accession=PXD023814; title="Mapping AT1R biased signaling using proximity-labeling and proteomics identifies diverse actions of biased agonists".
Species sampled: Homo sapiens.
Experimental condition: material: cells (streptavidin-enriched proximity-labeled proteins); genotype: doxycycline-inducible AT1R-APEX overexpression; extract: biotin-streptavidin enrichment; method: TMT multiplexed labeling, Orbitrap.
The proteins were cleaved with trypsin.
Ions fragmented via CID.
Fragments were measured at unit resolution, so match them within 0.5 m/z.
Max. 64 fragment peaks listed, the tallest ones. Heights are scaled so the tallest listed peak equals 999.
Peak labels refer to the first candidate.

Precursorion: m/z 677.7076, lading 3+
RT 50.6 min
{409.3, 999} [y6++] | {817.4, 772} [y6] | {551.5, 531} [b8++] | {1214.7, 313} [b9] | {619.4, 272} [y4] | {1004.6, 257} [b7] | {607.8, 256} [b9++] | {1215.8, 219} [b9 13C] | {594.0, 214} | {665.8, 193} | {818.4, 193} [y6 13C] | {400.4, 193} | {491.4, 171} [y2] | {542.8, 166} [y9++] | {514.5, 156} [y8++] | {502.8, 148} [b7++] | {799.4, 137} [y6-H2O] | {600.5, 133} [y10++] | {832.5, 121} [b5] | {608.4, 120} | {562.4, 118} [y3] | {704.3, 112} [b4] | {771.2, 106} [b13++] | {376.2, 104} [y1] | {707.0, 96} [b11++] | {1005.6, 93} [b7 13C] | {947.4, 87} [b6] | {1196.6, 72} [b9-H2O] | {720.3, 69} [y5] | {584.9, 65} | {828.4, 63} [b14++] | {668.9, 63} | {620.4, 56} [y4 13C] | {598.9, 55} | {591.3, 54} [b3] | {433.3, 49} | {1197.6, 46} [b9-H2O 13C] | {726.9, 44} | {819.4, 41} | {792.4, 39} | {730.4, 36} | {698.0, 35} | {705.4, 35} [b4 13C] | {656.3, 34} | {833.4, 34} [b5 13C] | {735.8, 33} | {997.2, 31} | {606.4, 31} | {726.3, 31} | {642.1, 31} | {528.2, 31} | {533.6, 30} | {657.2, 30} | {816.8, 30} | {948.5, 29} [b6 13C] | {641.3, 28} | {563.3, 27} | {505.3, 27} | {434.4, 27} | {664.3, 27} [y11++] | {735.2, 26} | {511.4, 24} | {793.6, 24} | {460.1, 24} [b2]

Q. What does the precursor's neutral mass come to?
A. 2030.101 Da, where the mass equals 3 times (m/z − 1.00728).

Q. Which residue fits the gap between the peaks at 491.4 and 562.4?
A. Observed difference: 71.0. Matching residue: alanine (A). Residue mass: 71.0.

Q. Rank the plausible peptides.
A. (+229.16)-MVMIQDGPLPTGADK(+229.16)
How sure: very strong, 99%
Other candidates: nothing close